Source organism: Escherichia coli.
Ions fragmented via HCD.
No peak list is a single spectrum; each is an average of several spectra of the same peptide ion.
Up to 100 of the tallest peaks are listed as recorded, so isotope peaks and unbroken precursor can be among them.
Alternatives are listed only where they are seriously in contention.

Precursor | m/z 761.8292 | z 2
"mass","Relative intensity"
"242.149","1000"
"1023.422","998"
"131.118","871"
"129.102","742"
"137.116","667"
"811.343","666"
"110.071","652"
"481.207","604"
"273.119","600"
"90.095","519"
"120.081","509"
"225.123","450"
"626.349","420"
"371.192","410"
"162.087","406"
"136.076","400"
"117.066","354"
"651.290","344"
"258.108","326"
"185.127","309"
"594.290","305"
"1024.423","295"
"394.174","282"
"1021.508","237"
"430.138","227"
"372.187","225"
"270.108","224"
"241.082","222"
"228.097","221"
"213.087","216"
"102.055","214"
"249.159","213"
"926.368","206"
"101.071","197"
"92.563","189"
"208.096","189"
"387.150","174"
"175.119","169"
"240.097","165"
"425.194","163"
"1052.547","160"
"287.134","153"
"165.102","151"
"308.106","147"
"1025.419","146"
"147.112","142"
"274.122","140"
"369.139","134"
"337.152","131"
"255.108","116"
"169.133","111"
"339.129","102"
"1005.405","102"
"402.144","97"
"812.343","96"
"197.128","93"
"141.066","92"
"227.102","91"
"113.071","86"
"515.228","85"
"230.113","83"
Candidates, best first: {"IQEEPDGC[Carbamidomethyl]LSGSCK": "very strong, 99%"}
Modifications: carbamidomethylation on C8
Chemical formula: C60H99N17O25S2
Bonds covered: 10 of 13
Fragment assignments: imm Q = 101.071, imm E = 102.055, y1-H2O = 129.102, y1 = 147.112, b2-NH3 = 225.123, b2 = 242.149, internal PDG = 270.108, y3 = 337.152, internal QEE-H2O = 369.139, b3 = 371.192, internal QEE = 387.150, y4 = 394.174, internal PDGC[Carbamidomethyl] = 430.138, y5 = 481.207, y6 = 594.290, y8 = 811.343, y8 M+1 = 812.343, y9 = 926.368, y10-H2O = 1005.405, y10 = 1023.422, y10 M+1 = 1024.423, y10 M+2 = 1025.419